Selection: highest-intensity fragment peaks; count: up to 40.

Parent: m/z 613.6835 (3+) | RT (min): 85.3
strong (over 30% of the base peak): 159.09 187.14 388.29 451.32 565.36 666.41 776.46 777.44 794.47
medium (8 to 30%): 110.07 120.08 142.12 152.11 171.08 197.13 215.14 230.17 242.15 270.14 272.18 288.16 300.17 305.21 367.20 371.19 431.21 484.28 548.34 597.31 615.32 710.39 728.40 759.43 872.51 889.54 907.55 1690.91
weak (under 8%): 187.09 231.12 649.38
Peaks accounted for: 159.09 (imm. W), 187.14 (a2), 197.13 (b2-H2O), 215.14 (b2), 231.12 (int(VM)), 242.15 (int(LQ)), 270.14 (int(STV-H2O)), 272.18 (int(LW-CO)), 288.16 (int(STV)), 300.17 (int(LW)), 305.21 (tag ion), 431.21 (int(MLW)), 451.32 (y1), 484.28 (b5-H2O), 548.34 (y2-NH3), 565.36 (y2), 615.32 (b6-H2O), 649.38 (y3-NH3), 666.41 (y3), 728.40 (b7-H2O), 776.46 (y4-H2O), 777.44 (y4-NH3), 794.47 (y4), 889.54 (y5-H2O), 907.55 (y5)
Proposed peptides:
  LTSTVMLWLQTNK(tmtpro) (0.99)
Molecular formula: C77[13C]7H140N18[15N]2O23S
Calculated monoisotopic mass: 1838.0296 Da
Precursor error: -0.5 ppm
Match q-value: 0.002
From protein: F-actin-capping protein subunit beta (Capzb, Q5XI32)
Observed mass: 1838.029 Da

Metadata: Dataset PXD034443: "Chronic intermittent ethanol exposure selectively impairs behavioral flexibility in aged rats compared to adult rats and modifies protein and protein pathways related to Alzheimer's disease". Species of origin: Rattus norvegicus. Sample details: material: hippocampus; time: aged (70 weeks old at start); tmt mix: ethanol gavage and water gavage rats; fraction: 21. The peptides come from proteins digested with trypsin. Instrument: Q Exactive HF.